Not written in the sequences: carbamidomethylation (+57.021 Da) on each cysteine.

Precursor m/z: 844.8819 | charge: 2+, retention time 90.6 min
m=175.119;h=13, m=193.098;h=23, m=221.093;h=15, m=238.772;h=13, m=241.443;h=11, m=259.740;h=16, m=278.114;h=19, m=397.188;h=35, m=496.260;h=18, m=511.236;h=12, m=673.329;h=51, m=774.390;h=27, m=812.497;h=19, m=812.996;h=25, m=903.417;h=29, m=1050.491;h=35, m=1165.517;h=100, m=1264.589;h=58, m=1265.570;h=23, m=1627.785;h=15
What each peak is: 175.119 [y1 +R]; 673.329 [y6]; 903.417 [y8 +ET]; 1050.491 [y9 +F]; 1165.517 [y10 +D]; 1264.589 [y11 +V]; 221.093 [b2 +GY]; 278.114 [b3 +G]; 193.098 [a2]
Proposed peptide: GYGFVDFETPQSADR (99%)
Mods: none; Elemental formula: C75H105N19O26; Monoisotopic mass: 1687.7478 Da; Matched intensity: 62%; From protein: Protein alan shepard (BV898_00076, A0A1W0XEN5); Protein's organism: Hypsibius exemplaris; Residues the ladder does not order: G1-Y2, E8-T9, P10-D14

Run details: Species in the dataset: Ramazzottius varieornatus and Hypsibius exemplaris. Sample conditions: material: storage cells; treatment: starved 48 h. The peptides result from digestion with trypsin. Spectra were recorded on Orbitrap Exploris 480 using HCD fragmentation.